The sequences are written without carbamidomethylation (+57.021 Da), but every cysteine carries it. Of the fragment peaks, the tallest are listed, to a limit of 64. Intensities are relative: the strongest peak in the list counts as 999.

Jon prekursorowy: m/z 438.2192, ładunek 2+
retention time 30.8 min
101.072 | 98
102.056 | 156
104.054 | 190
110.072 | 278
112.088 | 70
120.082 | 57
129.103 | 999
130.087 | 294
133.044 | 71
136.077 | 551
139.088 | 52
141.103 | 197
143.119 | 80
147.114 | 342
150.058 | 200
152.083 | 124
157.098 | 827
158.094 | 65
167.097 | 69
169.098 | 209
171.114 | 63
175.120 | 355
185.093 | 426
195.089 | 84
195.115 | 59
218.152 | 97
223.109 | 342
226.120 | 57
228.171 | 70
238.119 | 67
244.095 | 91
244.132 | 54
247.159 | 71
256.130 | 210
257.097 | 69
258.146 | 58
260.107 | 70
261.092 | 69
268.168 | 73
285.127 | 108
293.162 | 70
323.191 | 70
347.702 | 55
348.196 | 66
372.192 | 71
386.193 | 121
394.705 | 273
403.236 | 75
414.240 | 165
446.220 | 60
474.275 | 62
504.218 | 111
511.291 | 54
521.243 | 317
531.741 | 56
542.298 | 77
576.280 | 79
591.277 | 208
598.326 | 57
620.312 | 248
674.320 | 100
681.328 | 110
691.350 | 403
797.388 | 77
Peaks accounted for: 101.072 (immonium Q), 104.054 (immonium M), 150.058 (y1+), 157.098 (a2+), 185.093 (b2+), 238.119 (b3-H2O+), 256.130 (b3+), 260.107 (y2-H2O+), 261.092 (y2-NH3+), 268.168 (internal PAV), 372.192 (internal KDQ), 386.193 (y7-NH3++), 394.705 (y7++), 414.240 (internal AVKD), 504.218 (y4-NH3+), 511.291 (internal PAVKD), 521.243 (y4+), 598.326 (b6+), 620.312 (y5+), 674.320 (y6-NH3+), 691.350 (y6+)
Candidate: SPAVKDQM [very high, 99%]
Modified residues: none
Elemental formula: C36H62N10O13S
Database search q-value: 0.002
Measured neutral mass: 874.424 Da
Termini: one end was not made by the enzyme
Order taken from the database: K5-D6

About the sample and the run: Organism(s): Bombyx mori. The sample: material: whole animal; time: egg, freshly laid (white); stage: egg. Digestion of the proteins employed trypsin. The instrument in this experiment was Orbitrap Exploris 480; ions were fragmented by HCD.